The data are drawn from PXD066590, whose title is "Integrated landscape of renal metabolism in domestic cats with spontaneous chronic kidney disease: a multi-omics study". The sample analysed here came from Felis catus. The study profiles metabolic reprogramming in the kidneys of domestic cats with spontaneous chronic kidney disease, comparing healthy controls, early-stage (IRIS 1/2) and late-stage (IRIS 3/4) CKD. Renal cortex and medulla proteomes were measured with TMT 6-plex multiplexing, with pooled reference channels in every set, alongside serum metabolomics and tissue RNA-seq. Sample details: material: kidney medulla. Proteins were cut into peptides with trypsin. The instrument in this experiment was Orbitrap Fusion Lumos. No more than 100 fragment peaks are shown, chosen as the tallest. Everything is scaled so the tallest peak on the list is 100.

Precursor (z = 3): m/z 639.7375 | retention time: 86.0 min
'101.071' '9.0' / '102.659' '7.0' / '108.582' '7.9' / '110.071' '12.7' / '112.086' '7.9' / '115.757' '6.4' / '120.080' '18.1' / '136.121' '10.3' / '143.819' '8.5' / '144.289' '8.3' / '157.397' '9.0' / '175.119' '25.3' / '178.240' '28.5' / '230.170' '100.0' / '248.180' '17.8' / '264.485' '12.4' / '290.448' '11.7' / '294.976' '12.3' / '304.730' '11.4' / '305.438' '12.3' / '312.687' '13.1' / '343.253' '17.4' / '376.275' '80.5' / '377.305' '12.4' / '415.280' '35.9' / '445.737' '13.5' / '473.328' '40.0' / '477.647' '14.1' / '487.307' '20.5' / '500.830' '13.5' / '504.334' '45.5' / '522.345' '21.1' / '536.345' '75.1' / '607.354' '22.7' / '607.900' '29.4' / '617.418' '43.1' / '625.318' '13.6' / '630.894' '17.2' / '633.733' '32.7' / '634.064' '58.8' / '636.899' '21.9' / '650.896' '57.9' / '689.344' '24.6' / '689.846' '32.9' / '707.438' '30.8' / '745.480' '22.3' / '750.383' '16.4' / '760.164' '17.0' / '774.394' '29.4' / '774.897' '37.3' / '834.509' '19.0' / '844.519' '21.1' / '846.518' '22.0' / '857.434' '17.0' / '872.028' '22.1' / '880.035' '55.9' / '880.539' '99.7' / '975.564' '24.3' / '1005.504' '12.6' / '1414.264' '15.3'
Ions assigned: 376.28: y(1), 504.33: y(2), 617.42: y(3), 745.48: y(4), 846.52: y(5), 975.56: y(6), 343.25: b(1), 415.28: b(3)^2, 536.35: b(5)^2, 650.90: b(7)^2, 707.44: b(8)^2, 487.31: y(2)-17, 633.73: p-18^3, 634.06: p-17^3, 101.07: imm(Q), 230.17: cleaved tag
Peptide: [TMT6plex]-LK[TMT6plex]EIETQLQK[TMT6plex]
How sure: confident
Error: -0.4 ppm
Matched intensity: 43%
Backbone bonds with an ion: 8 of 9
Taxon: Felis catus
Precursor neutral mass: 1916.191 Da